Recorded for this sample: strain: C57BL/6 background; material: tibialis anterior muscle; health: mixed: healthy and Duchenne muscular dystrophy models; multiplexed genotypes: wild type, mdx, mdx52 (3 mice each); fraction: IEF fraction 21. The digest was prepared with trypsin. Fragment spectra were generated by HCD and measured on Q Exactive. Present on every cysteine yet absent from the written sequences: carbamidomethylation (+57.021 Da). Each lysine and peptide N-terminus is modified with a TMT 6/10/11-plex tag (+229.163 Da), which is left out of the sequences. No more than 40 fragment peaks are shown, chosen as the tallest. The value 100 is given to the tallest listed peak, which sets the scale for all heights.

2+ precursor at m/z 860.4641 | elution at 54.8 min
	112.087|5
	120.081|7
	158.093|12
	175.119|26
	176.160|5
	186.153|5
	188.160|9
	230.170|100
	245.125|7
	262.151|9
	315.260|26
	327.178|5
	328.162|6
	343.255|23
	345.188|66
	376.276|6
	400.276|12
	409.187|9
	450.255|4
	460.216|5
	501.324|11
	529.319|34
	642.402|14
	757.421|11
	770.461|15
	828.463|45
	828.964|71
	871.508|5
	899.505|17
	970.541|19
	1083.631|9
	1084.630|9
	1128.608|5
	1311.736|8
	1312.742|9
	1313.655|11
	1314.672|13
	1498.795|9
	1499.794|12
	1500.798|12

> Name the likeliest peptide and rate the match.
IGELQEALLDM(ox)SR (0.99)

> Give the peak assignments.
175.12  y1
262.15  y2
409.19  y3
343.26  b1
400.28  b2
529.32  b3
642.40  b4
770.46  b5
899.51  b6
970.54  b7
1083.63  b8
1311.74  b10
158.09  y1-NH3
245.13  y2-NH3
345.19  y3-CH4SO
460.22  y4-CH4SO
757.42  y7-CH4SO
315.26  a1
501.32  a3
871.51  a6
828.46  precursor-CH4SO 2+
112.09  imm. R-NH3
230.17  intact tag
828.96  precursor-CH4SO 2+ isotope
1084.63  b8 isotope
1312.74  b10 isotope

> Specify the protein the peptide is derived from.
Lysosomal cobalamin transporter ABCD4 (Abcd4, O89016), residues 344 to 356.

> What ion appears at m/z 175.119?
m/z 175.119 is assigned as y1, that is, the last residue (R), charge 1+.

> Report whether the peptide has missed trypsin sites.
No.